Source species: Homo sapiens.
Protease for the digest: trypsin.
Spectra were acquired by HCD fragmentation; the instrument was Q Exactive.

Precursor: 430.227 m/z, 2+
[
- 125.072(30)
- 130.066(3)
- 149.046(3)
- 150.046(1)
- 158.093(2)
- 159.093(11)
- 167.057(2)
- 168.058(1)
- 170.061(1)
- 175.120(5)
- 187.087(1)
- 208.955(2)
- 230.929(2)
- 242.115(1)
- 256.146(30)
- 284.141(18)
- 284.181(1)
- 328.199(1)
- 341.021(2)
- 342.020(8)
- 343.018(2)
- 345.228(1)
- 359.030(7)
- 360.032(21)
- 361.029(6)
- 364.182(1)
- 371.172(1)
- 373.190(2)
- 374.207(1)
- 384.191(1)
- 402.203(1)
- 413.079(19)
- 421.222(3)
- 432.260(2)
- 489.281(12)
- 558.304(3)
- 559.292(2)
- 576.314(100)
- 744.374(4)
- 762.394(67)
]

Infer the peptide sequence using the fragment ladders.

Charge 2+ and m/z 430.227 put the neutral mass of the precursor at 858.439 Da.

The y ladder begins at 19.018 (water plus a proton) and is read from the C-terminus:
y1 175.120: +156.102 = R
y3 345.228: +170.108 = a gap, perhaps A + V, or G + L/I
y4 432.260: +87.032 = S
y5 489.281: +57.021 = G
y6 576.314: +87.033 = S
y7 762.394: +186.080 = W
Last y -> MH+ (whole peptide): 97.05 = P

Beginning at a proton (1.007), read the b ions from the N-terminus:
b2 284.141: +283.134 = a gap, perhaps P + W
b3 371.172: +87.031 = S

Together the steps give PWSGS<170.108>R, with each open stretch written as its mass.

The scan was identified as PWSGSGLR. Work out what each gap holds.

The gap of 170.108 is GL, calculated 170.106.
Whole peptide: calculated 858.435 Da, measured 858.439.

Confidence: confident
Matched peaks:
y1-17 158.093
imm W 159.093
y1 175.120
a2 256.146
b2 284.141
y3-17 328.199
y3 345.228
b3 371.172
y7-17^2 373.190
precursor-18^2 421.222
y4 432.260
y5 489.281
y6-18 558.304
y6-17 559.292
y6 576.314
y7 762.394